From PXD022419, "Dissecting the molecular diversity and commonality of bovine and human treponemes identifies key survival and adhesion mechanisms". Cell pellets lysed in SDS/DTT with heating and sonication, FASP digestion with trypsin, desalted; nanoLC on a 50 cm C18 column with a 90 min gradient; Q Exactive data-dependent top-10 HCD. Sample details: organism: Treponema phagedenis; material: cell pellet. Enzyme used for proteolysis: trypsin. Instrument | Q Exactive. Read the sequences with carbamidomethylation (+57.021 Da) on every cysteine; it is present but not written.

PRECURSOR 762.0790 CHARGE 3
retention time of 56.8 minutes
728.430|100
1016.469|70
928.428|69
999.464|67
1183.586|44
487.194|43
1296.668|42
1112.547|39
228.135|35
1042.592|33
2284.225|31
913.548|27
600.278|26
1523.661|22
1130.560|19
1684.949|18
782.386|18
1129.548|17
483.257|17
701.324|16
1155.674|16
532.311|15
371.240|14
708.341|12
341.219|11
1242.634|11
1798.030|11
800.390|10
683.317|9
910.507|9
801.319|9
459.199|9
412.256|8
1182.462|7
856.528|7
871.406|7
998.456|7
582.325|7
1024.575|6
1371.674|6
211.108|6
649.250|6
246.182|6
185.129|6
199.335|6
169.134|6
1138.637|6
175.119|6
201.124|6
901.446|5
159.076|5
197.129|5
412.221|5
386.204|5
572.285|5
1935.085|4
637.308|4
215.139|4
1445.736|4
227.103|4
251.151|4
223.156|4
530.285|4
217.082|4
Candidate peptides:
  DAYHITVTDLIEGKPVSGAAVK [near certain]
Calculated monoisotopic mass: 2283.2111 Da
Error: +1.8 ppm
Intensity explained: 58%
Bond coverage: 14 of 21
Measured neutral mass: 2283.215 Da
Order not shown by the fragments: D1-Y3, P15-V16, S17-A20, V21-K22
Peak assignments: 159.076: a2, 169.134: int. PV-CO, 197.129: int. PV, 201.124: int. TV, 215.139: int. IT, 217.082: int. TD, 223.156: int. HI-CO, 246.182: y2, 251.151: int. HI, 412.221: int. EGKP, 412.256: int. KPVS, 459.199: a4, 483.257: int. PVSGAA, 487.194: b4, 532.311: y6, 572.285: a5, 600.278: b5, 683.317: b6-H2O, 701.324: b6, 728.430: y8, 782.386: b7-H2O, 800.390: b7, 856.528: y9, 901.446: b8, 913.548: y10, 998.456: b9-H2O, 1016.469: b9, 1024.575: y11-H2O, 1042.592: y11, 1129.548: b10, 1130.560: b10 isotope, 1138.637: y12-NH3, 1155.674: y12, 1242.634: b11, 1371.674: b12, 1684.949: y17, 1798.030: y18, 1935.085: y19, 2284.225: precursor